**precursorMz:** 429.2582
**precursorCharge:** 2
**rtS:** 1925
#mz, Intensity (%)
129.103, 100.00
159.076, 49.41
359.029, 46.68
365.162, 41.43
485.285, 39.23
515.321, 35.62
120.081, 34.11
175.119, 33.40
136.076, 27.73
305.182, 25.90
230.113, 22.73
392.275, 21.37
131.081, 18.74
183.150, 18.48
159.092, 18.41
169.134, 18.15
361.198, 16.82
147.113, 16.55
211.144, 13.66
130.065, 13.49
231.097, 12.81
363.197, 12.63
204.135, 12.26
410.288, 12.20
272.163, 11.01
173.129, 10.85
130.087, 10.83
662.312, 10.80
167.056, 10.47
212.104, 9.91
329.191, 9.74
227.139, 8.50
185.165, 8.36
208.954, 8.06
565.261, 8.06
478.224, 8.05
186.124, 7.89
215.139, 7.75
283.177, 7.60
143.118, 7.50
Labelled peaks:
147.11 → y1
204.14 → y2
305.18 → y3
515.32 → y5
159.08 → b2
230.11 → b3
129.10 → y1-H2O
130.09 → y1-NH3
186.12 → y2-H2O
212.10 → b3-H2O
131.08 → a2
Best match: TGALPLTGK
Chance of being right: 99%
Modified residues: none
Monoisotopic mass: 856.5018 Da
Explained intensity: 38%
Backbone bonds with an ion: 6 of 8
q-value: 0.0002
Source protein: Probable beta-glucosidase A (bglA, Q4WJJ3)
Precursor neutral mass: 856.502 Da
Residues the ladder does not order: T1-G2, P5-L6

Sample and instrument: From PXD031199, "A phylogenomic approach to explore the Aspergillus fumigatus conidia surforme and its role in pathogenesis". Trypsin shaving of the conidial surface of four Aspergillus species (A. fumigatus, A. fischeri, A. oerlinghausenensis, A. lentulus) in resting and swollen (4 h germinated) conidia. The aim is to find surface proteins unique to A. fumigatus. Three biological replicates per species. Proteins were subjected to digestion with trypsin. Analysis was carried out on Q Exactive HF.